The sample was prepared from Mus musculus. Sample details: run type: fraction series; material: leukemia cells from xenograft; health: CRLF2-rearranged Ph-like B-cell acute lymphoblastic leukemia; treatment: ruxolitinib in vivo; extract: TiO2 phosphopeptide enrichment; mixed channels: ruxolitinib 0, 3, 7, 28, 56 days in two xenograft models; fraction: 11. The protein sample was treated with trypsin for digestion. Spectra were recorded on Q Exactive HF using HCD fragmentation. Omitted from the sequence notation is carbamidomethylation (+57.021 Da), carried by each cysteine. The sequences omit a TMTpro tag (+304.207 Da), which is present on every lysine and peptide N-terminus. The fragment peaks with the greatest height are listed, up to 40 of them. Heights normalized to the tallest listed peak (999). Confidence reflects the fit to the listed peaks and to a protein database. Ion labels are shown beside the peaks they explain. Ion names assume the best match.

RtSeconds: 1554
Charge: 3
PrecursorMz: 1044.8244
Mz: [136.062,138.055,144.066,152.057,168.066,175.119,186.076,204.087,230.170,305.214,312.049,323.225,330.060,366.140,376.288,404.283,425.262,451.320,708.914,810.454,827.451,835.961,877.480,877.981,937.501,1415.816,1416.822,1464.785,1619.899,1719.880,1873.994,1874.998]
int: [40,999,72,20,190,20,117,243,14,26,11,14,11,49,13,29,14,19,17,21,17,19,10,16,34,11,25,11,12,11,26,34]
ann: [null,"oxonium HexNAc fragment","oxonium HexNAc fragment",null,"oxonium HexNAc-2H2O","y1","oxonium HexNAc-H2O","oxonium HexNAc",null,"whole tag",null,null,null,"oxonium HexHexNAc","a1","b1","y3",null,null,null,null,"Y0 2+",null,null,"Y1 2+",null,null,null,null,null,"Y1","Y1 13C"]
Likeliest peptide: VVN(HexNAc4Hex4)STTGPGEHLR as its M+1 isotope (prob. 90%)
Chemical formula: C121[13C]7H212N24[15N]2O63 | Calculated monoisotopic mass: 3130.4360 Da | Bonds covered: 3 of 12 | Observed mass: 3131.451 Da (M+1 peak) | Order taken from the database: V2-E10, H11-L12